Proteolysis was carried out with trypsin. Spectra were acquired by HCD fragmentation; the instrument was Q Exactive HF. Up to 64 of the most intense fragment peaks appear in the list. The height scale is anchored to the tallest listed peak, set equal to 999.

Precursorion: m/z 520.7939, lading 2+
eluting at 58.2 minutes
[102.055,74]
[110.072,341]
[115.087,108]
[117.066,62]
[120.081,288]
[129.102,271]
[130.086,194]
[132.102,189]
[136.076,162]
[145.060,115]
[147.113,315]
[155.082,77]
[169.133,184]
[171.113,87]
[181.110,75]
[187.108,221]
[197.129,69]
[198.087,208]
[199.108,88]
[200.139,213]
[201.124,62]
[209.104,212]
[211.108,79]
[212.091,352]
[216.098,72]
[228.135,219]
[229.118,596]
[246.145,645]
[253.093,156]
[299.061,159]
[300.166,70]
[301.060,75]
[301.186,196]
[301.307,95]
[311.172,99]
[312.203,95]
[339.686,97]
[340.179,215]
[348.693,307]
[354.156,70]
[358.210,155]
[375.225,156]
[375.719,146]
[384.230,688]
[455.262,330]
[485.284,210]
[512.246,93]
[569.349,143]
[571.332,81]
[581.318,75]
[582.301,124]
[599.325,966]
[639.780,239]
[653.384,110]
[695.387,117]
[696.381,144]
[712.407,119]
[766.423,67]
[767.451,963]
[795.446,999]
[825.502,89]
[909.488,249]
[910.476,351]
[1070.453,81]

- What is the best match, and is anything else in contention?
  GSALRNPVNL
Conf.: secure, 99%
Other contenders: none

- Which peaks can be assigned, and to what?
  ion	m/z
a(2)	117.066
y(1)	132.102
b(2)	145.060
internal PV-CO	169.133
internal PV	197.129
b(3)-H2O	198.087
b(3)	216.098
y(2)-H2O	228.135
y(2)-NH3	229.118
y(2)	246.145
b(6) 2+	300.166
b(4)-H2O	311.172
b(7)-H2O 2+	339.686
b(7)-NH3 2+	340.179
b(7) 2+	348.693
b(5)	485.284
a(6)	571.332
b(6)-H2O	581.318
b(6)-NH3	582.301
b(6)	599.325
y(6)-NH3	695.387
b(7)	696.381
y(6)	712.407
a(8)	767.451
b(8)	795.446
b(9)	909.488

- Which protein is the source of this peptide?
  Glutamate receptor (Gria1, Q7TNB5), residues 753 to 762.